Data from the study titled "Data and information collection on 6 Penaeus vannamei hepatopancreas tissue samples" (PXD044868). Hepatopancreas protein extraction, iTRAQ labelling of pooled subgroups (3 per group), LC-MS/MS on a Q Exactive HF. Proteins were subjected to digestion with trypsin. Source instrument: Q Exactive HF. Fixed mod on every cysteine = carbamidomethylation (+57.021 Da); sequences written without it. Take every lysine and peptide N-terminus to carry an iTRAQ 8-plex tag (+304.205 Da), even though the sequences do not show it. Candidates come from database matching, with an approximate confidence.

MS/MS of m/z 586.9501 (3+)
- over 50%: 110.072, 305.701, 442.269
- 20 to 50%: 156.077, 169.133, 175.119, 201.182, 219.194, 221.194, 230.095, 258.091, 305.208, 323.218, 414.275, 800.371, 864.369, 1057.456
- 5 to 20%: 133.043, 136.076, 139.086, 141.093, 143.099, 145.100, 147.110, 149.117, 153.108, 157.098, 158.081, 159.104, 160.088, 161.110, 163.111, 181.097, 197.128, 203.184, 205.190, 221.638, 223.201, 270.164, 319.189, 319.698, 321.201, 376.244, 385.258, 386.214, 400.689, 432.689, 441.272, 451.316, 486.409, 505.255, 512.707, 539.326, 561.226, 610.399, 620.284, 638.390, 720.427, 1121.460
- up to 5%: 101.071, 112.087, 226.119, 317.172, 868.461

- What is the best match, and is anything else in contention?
  HPVPCPM(ox)DCAVR (confident, 99%)

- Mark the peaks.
  y1 at 175.12 | y4 at 505.26 | y5 at 620.28 | y7 at 864.37 | y7²⁺ at 432.69 | y8²⁺ at 512.71 | y9 at 1121.46 | y9²⁺ at 561.23 | b1 at 442.27 | b1²⁺ at 221.64 | b2 at 539.33 | b2²⁺ at 270.16 | b3 at 638.39 | b3²⁺ at 319.70 | y7-CH4SO at 800.37 | y7-CH4SO²⁺ at 400.69 | y9-CH4SO at 1057.46 | a1 at 414.28 | a3 at 610.40 | imm. H at 110.07 | imm. R-NH3 at 112.09 | imm. C(cam) at 133.04